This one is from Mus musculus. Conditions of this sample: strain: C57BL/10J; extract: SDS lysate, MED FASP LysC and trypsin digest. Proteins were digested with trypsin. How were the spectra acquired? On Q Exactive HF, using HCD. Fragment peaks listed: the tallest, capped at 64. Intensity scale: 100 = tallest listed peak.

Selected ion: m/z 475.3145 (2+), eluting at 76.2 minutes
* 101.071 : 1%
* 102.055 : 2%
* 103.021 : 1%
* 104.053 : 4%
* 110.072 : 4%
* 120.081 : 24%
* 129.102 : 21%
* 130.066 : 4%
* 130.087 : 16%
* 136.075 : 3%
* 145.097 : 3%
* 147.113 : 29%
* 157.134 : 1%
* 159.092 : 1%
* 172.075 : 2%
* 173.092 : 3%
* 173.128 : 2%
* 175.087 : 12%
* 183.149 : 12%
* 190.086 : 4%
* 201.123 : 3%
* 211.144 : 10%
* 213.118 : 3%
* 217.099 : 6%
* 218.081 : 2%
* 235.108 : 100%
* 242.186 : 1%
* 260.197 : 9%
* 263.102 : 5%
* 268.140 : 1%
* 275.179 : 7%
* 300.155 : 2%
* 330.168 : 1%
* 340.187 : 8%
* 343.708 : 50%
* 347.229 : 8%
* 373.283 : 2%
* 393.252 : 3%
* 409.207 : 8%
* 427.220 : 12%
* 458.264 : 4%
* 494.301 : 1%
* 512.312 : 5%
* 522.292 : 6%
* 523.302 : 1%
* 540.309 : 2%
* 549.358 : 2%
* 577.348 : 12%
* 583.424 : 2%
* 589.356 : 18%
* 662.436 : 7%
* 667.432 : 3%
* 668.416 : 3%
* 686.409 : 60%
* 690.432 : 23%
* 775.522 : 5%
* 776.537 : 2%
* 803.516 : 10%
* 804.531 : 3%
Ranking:
1. (pyro)-QRVPILLK, probability 0.99
Mods: cyclisation to pyroglutamate on the N-terminus
Molecular formula: C45H80N12O10
Mass error: +2.5 ppm
Bond coverage: 5 of 7
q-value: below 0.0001
Source protein: Eukaryotic translation initiation factor 4 gamma 3 (Eif4g3, Q80XI3)
Protein positions: 1485-1492
Protein's organism: Mus musculus
Observed mass: 948.614 Da
Residues whose order the peaks leave open: Q1-R2, P4-I5
Peak labels: 101.071 -> imm Q, 129.102 -> y1-18, 130.087 -> y1-17, 147.113 -> y1, 242.186 -> y2-18, 260.197 -> y2, 268.140 -> b2, 373.283 -> y3, 393.252 -> b7-18(2+), 577.348 -> b5, 583.424 -> y5, 662.436 -> a6, 690.432 -> b6, 775.522 -> a7, 803.516 -> b7